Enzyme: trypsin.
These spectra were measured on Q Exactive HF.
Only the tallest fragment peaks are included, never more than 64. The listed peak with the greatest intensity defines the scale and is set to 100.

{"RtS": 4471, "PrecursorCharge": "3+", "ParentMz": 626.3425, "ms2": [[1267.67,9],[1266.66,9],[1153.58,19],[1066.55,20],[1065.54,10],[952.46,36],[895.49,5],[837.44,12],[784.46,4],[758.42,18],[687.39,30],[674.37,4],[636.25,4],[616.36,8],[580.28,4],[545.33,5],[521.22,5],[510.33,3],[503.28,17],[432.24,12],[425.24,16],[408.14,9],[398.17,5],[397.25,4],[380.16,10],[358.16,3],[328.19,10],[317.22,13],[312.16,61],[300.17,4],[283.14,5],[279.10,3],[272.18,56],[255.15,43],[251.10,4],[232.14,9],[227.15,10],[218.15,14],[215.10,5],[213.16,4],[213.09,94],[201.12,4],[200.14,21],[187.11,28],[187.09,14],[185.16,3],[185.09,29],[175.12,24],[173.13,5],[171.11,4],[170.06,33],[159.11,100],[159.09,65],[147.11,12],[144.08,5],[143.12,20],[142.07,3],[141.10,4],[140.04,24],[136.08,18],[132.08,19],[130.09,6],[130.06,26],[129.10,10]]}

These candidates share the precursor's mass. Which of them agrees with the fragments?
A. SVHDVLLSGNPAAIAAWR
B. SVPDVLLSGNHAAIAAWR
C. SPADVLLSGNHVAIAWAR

Option B.

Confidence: confident
Explained peaks: y1 (175.12), y3 (432.24), y4 (503.28), y5 (616.36), y6 (687.39), y7 (758.42), y8 (895.49), y10 (1066.55), y11 (1153.58), y12 (1266.66), b2 (187.11), y5-NH3++ (300.17), y16-NH3++ (837.44), a2 (159.11), int(VPD) (312.16), int(DVL) (328.19), int(PDVL) (425.24), immonium W (159.09), y12 isotope (1267.67)